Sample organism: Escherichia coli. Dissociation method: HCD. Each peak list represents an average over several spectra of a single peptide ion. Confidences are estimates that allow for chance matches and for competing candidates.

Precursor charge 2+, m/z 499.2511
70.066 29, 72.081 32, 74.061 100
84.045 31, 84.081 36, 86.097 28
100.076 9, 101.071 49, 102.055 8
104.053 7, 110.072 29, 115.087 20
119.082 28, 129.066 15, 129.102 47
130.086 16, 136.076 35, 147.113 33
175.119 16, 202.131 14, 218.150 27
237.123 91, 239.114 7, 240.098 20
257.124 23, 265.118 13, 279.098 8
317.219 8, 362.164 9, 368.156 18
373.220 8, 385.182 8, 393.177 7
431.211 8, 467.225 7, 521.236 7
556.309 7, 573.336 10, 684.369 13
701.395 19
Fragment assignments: 147.11 -> y1 +K; 218.15 -> y2 +A; 265.12 -> b2 +TY; 393.18 -> b3 +Q; 521.24 -> b4 +Q; 129.10 -> y1-H2O; 130.09 -> y1-NH3; 74.06 -> a1; 237.12 -> a2; 257.12 -> QQ internal; 385.18 -> QQQ internal; 72.08 -> immonium V; 84.05 -> immonium Q-NH3; 84.08 -> immonium K-NH3; 101.07 -> immonium Q; 136.08 -> immonium Y
Possible sequences:
- TYQQQV[Dioxidation]AK | high
Elemental formula: C42H68N12O16
Monoisotopic mass: 996.4876 Da
Matched intensity: 62%
Cleavages seen: 5 of 7
Residues the ladder does not order: T1-Y2, Q5-V6